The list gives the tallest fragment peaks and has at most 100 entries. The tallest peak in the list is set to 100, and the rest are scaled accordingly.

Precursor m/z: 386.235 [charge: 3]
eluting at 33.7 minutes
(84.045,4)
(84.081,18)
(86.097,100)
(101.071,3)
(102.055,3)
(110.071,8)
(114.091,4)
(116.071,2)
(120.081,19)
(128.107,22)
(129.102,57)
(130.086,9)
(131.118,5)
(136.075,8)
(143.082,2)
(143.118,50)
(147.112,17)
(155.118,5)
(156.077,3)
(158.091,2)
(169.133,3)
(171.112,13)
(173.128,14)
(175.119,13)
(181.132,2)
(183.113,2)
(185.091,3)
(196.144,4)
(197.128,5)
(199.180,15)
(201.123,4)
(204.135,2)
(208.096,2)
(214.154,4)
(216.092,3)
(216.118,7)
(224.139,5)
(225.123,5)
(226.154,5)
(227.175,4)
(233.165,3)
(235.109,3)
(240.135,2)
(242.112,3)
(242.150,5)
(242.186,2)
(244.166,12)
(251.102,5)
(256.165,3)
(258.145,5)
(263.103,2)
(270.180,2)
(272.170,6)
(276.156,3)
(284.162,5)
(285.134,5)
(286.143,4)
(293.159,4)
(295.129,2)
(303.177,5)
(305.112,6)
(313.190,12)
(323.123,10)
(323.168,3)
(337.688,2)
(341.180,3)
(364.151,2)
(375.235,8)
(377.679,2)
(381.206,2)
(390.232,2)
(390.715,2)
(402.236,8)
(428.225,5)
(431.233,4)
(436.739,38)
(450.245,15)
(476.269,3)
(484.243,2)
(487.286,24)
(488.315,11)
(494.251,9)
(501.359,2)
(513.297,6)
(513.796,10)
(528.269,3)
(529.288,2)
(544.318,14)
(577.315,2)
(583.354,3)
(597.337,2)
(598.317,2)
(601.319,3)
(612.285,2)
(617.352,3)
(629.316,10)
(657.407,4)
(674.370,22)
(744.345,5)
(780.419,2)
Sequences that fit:
1. IQLKPTSIEK (99%)
PTMs: none
Molecular formula: C52H93N13O16
Bond coverage: 6 of 9
Taxon: Mus musculus
Order not fixed by the main ion series: I1-Q2, L3-K4, S7-I8
Annotated peaks: y1+ (147.112) | y2+ (276.156) | y4+ (476.269) | y5+ (577.315) | y6+ (674.370) | y6++ (337.688) | b2+ (242.150) | y1-H2O+ (129.102) | y1-NH3+ (130.086) | y2-H2O+ (258.145) | y9-H2O++ (513.297) | y9-NH3++ (513.796) | b2-H2O+ (224.139) | b2-NH3+ (225.123) | b4-H2O++ (233.165) | a2+ (214.154) | Imm-E-H2O (84.045) | Imm-K-NH3 (84.081) | Imm-L/I (86.097) | Imm-Q (101.071) | Imm-E (102.055)

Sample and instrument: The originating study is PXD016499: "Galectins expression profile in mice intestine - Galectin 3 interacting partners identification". Biological source: Mus musculus. Sample conditions: strain: C57BL/6; material: jejunum enterocytes. Digestion was done with trypsin. Ion dissociation was performed by HCD.